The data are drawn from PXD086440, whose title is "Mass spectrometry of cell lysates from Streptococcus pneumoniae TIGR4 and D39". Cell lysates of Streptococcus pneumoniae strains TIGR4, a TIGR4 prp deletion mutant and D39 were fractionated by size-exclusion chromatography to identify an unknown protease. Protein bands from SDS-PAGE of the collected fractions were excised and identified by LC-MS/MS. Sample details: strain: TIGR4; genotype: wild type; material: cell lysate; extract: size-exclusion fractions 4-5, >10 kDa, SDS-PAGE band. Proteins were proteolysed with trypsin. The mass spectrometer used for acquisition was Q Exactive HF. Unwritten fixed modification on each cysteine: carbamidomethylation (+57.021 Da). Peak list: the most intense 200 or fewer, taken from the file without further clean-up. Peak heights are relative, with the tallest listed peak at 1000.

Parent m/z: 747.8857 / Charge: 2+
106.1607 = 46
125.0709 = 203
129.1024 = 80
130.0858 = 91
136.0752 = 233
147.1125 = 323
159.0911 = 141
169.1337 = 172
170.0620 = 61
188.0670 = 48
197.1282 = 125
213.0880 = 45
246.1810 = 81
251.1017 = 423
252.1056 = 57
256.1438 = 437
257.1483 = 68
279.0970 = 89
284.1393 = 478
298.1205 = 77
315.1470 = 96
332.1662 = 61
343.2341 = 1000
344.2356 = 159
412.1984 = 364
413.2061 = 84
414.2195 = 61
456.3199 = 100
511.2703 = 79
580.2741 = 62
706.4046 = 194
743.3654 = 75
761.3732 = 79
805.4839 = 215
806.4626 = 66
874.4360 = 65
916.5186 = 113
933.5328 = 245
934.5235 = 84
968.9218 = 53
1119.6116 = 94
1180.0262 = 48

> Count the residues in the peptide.
The peptide is 12 residues long.

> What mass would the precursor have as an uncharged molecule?
A neutral mass of 1493.757 Da follows from (m/z − 1.00728) × 2.

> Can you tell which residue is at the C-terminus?
It is lysine (K).

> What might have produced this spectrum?
DYPWQVSYIPVK
Confidence in the match: 0.99

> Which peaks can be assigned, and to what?
129.1024 y1-18
130.0858 y1-17
136.0752 Imm-Y
147.1125 y1
159.0911 Imm-W
169.1337 internal PV-28
197.1282 internal PV
246.1810 y2
251.1017 a2
252.1056 a2 isotope
256.1438 internal PW-28
257.1483 internal PW-28 isotope
279.0970 b2
284.1393 internal PW
315.1470 internal WQ
343.2341 y3
344.2356 y3 isotope
412.1984 internal PWQ
456.3199 y4
706.4046 y6
805.4839 y7
916.5186 y8-17
933.5328 y8
1119.6116 y9

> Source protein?
Cell wall-associated serine protease PrtA (prtA, A0A0H2ZRA8, Streptococcus pneumoniae), residues 1171 to 1182.

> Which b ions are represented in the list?
b2.

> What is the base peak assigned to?
m/z 343.2341 is assigned as y3, that is, the last 3 residues (PVK), charge 1+.